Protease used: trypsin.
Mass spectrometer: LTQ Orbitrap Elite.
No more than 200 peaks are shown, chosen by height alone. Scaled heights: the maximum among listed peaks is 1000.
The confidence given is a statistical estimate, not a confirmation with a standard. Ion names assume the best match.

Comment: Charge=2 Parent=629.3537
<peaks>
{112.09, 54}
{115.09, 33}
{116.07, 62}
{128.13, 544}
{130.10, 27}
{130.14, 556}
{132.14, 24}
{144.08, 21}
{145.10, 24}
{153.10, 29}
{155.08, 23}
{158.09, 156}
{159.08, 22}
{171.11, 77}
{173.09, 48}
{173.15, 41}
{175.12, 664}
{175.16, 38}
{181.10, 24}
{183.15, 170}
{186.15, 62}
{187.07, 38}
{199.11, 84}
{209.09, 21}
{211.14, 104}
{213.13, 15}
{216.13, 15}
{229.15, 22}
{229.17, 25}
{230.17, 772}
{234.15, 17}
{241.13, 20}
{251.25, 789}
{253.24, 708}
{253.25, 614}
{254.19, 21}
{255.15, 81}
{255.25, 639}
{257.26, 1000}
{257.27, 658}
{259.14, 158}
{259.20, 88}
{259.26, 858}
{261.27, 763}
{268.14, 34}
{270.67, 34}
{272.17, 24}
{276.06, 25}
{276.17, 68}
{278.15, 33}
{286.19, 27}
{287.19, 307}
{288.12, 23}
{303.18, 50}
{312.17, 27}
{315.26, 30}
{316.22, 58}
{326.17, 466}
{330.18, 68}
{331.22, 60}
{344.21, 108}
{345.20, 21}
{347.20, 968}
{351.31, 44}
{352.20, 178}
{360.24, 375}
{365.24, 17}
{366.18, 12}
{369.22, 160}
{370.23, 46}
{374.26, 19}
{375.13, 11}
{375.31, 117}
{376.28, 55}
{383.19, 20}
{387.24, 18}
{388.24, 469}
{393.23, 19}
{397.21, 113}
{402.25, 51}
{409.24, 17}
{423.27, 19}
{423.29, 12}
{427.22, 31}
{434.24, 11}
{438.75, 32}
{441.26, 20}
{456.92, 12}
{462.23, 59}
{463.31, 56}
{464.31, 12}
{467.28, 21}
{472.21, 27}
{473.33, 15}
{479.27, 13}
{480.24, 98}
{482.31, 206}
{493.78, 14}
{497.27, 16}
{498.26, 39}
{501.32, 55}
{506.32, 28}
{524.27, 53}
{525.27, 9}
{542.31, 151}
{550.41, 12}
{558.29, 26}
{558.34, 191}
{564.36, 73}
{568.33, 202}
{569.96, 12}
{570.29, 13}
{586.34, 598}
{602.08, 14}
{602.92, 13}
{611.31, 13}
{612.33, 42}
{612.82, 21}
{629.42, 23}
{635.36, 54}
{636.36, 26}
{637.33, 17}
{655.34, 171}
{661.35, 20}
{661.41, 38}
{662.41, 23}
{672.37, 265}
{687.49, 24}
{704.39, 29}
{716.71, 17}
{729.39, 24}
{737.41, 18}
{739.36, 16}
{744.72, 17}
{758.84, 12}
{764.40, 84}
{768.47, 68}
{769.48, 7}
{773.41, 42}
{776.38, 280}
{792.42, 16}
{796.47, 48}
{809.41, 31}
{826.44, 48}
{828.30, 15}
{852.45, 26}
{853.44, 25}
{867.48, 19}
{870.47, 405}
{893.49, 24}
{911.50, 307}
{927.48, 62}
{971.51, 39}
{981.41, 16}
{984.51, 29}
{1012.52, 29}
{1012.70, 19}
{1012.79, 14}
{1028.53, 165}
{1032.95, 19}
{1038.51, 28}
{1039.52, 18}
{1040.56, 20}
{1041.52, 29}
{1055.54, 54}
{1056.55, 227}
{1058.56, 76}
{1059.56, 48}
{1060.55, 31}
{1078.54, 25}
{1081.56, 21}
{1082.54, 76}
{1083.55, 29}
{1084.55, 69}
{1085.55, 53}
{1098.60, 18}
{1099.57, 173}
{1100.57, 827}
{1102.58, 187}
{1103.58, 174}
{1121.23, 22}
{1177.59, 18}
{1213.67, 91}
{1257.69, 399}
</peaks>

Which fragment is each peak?
| m/z | ion |
|---|---|
| 175.12 | y1 |
| 276.17 | y2 |
| 347.20 | y3 |
| 462.23 | y4 |
| 672.37 | y6 |
| 773.41 | y7 |
| 870.47 | y8 |
| 971.51 | y9 |
| 287.19 | b1 |
| 388.24 | b2 |
| 586.34 | b4 |
| 796.47 | b6 |
| 911.50 | b7 |
| 158.09 | y1-NH3 |
| 259.14 | y2-NH3 |
| 330.18 | y3-NH3 |
| 558.29 | y5-NH3 |
| 655.34 | y6-NH3 |
| 852.45 | y8-H2O |
| 853.44 | y8-NH3 |
| 427.22 | y8-NH3 2+ |
| 467.28 | b3-H2O |
| 568.33 | b4-H2O |
| 893.49 | b7-H2O |
| 259.20 | a1 |
| 360.24 | a2 |
| 558.34 | a4 |
| 1257.69 | p |
| 288.12 | int(DAT) |
| 326.17 | int(PLD) |
| 397.21 | int(TPTP) |
| 409.24 | int(PTPL) |
| 498.26 | int(PLDAT) |
| 524.27 | int(PTPLD) |
| 112.09 | Imm-R-NH3 |
| 230.17 | intact tag |
| 128.13 | tag reporter |
| 130.14 | tag reporter |
| 525.27 | int(PTPLD) isotope |

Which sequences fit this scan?
(+229.16)-GTPTPLDATR (99%)
Likely also present: (+229.16)-TAVC(+57.02)DIPPR/2 at m/z 629.34, with y2 272.17, y3 369.22, b2 402.25, y4 482.31, b3 501.32, b4 661.35, b5 776.38